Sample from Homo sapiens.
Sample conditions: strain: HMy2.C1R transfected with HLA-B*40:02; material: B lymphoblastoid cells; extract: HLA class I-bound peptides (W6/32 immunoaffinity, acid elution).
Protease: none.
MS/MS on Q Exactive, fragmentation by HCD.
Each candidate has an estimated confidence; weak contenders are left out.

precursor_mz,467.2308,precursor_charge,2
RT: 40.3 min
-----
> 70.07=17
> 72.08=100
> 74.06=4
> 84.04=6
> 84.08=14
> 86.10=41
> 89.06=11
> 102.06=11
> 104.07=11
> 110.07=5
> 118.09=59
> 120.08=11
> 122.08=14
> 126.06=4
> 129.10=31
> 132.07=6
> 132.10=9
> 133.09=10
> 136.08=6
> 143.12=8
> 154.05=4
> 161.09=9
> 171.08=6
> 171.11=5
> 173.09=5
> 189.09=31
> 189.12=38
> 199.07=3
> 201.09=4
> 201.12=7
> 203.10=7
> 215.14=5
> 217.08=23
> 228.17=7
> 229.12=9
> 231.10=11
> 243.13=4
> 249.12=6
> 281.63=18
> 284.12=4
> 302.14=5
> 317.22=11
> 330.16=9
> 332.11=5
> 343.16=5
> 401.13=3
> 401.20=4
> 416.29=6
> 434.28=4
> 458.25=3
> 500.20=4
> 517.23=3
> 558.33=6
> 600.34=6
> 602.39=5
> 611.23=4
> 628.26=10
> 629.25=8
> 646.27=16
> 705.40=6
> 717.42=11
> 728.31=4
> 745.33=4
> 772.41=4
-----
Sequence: VENSSEVAV (very high)
Precursor error: +2.1 ppm
Share of listed intensity explained: 39%
Bonds covered: 6 of 8
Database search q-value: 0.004
Source protein: Condensin complex subunit 3 (NCAPG, Q9BPX3)
Position in protein: 290-298
Organism: Homo sapiens
Order not shown by the fragments: V1-E2
Matched peaks:
ion	m/z
V immonium	72.08
E-H2O immonium	84.04
E immonium	102.06
y1	118.09
y2-H2O	171.11
y2	189.12
a2	201.12
b2	229.12
b3	343.16
b5-NH3	500.20
b5	517.23
b6-H2O	628.26
b6-NH3	629.25
b6	646.27
b7-NH3	728.31
b7	745.33